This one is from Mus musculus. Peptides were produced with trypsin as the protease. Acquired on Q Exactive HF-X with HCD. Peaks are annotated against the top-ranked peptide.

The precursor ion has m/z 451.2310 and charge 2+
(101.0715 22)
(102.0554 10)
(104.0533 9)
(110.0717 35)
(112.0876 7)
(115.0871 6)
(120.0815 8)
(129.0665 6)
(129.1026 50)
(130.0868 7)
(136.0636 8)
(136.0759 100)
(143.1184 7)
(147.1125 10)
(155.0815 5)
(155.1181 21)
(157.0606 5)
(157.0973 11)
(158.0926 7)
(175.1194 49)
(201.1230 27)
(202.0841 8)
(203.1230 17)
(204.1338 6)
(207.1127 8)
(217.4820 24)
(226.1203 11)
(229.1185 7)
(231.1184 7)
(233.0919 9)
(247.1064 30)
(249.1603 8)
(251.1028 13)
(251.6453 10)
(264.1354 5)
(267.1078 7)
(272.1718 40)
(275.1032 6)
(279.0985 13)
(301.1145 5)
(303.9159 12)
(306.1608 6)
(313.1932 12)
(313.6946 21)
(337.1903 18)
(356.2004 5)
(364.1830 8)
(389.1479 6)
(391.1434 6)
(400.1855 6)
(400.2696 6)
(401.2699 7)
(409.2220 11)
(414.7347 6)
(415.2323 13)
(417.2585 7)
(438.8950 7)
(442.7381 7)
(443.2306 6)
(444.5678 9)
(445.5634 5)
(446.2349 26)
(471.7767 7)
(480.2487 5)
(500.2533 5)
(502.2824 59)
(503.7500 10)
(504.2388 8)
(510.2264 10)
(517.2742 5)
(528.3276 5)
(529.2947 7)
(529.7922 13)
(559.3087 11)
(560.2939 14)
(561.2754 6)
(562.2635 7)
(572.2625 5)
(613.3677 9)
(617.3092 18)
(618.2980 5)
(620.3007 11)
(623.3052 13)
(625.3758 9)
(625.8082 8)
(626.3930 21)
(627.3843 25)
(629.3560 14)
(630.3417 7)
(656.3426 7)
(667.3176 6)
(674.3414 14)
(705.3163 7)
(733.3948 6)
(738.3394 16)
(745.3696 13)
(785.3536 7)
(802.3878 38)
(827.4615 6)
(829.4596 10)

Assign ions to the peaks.
101.0715: immonium Q; 104.0533: immonium M; 112.0876: immonium R-NH3; 129.1026: a2; 157.0973: b2; 158.0926: y1-NH3; 175.1194: y1; 251.6453: y4 2+; 301.1145: internal GQD; 306.1608: y2; 364.1830: y6-H2O 2+; 400.1855: b4; 502.2824: y4; 617.3092: y5; 745.3696: y6; 802.3878: y7

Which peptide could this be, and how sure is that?
VGQDPVMR
Assignment confidence: 99%